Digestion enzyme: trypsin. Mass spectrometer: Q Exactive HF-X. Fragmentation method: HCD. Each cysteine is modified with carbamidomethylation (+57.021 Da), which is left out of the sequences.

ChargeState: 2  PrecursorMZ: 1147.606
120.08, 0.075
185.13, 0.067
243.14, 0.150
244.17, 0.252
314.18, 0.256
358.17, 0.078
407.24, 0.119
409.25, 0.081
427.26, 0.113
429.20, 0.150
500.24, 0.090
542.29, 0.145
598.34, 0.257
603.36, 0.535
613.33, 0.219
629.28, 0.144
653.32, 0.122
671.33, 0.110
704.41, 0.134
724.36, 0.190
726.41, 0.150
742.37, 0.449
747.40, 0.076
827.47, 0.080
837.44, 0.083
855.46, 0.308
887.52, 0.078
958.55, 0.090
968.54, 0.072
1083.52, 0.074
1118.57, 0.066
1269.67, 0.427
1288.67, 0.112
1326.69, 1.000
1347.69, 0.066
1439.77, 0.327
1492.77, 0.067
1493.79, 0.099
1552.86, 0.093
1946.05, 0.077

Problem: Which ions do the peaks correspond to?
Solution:
m/z 244.17: y2 +PK
m/z 407.24: y3 +Y
m/z 603.36: y5 +PV
m/z 704.41: y6 +T
m/z 1269.67: y11
m/z 1326.69: y12 +G
m/z 1439.77: y13 +I
m/z 1552.86: y14 +L
m/z 243.14: b2 +EL
m/z 314.18: b3 +A
m/z 427.26: b4 +I
m/z 671.33: b6 +ED
m/z 742.37: b7 +A
m/z 855.46: b8 +L
m/z 968.54: b9 +I
m/z 409.25: b4-H2O
m/z 653.32: b6-H2O
m/z 724.36: b7-H2O
m/z 837.44: b8-H2O
m/z 185.13: internal LA
m/z 358.17: internal IED
m/z 429.20: internal AIED
m/z 120.08: imm. F

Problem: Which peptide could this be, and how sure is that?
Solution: ELAIEDALIGPSFAYTPVYPK
Chance of being right: 90%

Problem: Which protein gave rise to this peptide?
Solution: Glycoside hydrolase family 1 protein (CKN69_05800, A0A2R8A347, Carnobacterium divergens), residues 214 to 234.

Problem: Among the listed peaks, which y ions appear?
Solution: y2, y3, y5, y6, y11, y12, y13 and y14.

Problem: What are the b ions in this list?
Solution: b2, b3, b4, b6, b7, b8 and b9.